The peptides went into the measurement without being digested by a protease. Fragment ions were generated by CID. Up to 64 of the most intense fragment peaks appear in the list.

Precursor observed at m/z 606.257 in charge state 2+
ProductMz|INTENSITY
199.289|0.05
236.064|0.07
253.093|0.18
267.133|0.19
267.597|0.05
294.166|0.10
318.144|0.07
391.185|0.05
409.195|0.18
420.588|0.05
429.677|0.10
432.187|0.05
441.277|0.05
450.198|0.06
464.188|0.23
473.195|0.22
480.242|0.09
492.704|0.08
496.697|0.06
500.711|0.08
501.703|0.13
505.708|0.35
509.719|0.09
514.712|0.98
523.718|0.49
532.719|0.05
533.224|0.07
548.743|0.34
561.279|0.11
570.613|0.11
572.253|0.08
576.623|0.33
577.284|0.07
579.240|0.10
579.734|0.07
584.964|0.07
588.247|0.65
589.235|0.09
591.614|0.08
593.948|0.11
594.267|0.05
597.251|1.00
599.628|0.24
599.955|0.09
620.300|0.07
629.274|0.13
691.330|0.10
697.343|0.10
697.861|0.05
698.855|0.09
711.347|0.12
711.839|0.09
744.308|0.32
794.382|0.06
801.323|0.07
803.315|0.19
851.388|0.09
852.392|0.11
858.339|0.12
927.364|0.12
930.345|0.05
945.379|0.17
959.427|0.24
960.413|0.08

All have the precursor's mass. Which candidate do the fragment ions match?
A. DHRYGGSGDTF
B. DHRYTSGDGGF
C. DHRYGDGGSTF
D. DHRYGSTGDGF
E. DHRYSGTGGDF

C, which is DHRYGDGGSTF. Totals of matched b and y ions: 11 for A, 7 for B, 15 for C, 8 for D and 7 for E.

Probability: 99%
Labelled peaks: b2+ 253.09, y2+ 267.13, HR internal 294.17, b3-H2O+ 391.19, b3+ 409.20, b8++ 429.68, y5-H2O+ 450.20, b9-H2O++ 464.19, b9++ 473.20, b10-H2O++ 514.71, b10++ 523.72, y10++ 548.74, b4+ 572.25, prec-H2O++ 597.25, b5+ 629.27, b6+ 744.31, b7+ 801.32, y8+ 803.32, b8+ 858.34, b9-H2O+ 927.36, b9+ 945.38, y9+ 959.43